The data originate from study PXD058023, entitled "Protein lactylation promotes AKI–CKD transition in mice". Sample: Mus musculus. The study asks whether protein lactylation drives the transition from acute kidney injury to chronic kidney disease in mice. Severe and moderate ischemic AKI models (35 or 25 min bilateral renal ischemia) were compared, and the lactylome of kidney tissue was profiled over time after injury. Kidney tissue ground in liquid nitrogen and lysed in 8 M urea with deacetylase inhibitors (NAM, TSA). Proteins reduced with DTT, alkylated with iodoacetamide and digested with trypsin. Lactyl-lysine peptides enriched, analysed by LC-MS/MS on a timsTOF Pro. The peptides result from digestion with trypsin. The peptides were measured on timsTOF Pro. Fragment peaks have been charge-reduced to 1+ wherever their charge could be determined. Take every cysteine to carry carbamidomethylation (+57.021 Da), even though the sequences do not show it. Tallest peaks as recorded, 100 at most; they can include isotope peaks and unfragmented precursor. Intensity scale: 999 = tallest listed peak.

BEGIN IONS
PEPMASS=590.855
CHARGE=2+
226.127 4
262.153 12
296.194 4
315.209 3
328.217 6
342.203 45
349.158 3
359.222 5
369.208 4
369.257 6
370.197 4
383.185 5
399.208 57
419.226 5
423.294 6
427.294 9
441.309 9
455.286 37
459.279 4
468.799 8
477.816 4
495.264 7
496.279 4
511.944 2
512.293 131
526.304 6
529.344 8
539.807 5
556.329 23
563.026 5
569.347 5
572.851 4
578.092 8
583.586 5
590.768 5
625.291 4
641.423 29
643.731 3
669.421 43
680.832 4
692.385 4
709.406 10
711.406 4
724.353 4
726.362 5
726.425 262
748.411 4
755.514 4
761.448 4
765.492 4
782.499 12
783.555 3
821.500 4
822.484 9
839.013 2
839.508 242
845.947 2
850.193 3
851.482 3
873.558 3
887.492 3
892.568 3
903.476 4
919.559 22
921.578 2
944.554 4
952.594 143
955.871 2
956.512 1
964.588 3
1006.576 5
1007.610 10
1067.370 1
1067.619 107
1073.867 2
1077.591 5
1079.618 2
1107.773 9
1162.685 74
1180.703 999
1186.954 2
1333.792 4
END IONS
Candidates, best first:
1. LDILK[+86.0368]IHSR, 0.90
PTMs: hydroxyisobutyrylation on K5 | Chemical formula: C53H93N15O15 | Calculated monoisotopic mass: 1179.6976 Da | Explained intensity: 87% | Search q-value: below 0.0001 | Protein match: 26S proteasome regulatory subunit 8 (Psmc5, P62196) | Position in protein: 326-334 | Measured neutral mass: 1179.695 Da
Peak labels: 1180.703 is precursor, 726.425 is y(5), 839.508 is y(6), 952.594 is y(7), 512.293 is y(4), 1067.619 is y(8), 399.208 is y(3), 342.203 is b(3), 669.421 is b(5), 455.286 is b(4), 641.423 is a(5), 556.329 is internal DILK[+86.0368], 919.559 is b(7), 782.499 is b(6), 262.153 is y(2), 822.484 is y(6)-NH3, 427.294 is a(4), 441.309 is internal ILK[+86.0368], 495.264 is y(4)-NH3, 821.500 is y(6)-H2O